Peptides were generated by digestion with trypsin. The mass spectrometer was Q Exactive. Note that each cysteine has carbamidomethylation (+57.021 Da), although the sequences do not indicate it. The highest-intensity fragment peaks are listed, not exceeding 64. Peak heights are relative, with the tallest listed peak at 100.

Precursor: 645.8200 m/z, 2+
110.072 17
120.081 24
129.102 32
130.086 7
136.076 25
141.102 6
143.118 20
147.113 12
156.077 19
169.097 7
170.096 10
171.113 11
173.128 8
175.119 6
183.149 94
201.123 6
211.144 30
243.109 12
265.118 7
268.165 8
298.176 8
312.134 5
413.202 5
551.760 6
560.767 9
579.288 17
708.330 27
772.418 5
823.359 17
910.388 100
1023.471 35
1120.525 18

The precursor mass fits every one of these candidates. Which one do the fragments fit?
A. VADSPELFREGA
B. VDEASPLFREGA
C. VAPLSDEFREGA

C. Tally of matched b and y ions: 4 for A, 1 for B and 9 for C.

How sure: 99%
Fragment matches:
* 910.39 = y8
* 183.15 = PL-28 internal
* 1023.47 = y9
* 211.14 = PL internal
* 708.33 = y6
* 120.08 = imm(F)
* 143.12 = a2
* 1120.53 = y10
* 579.29 = y5
* 823.36 = y7
* 171.11 = b2
* 560.77 = y10^2
* 268.17 = b3
* 173.13 = LS-28 internal
* 298.18 = PLS internal
* 169.10 = AP internal
* 551.76 = y10-18^2
* 141.10 = AP-28 internal
* 201.12 = LS internal
* 413.20 = PLSD internal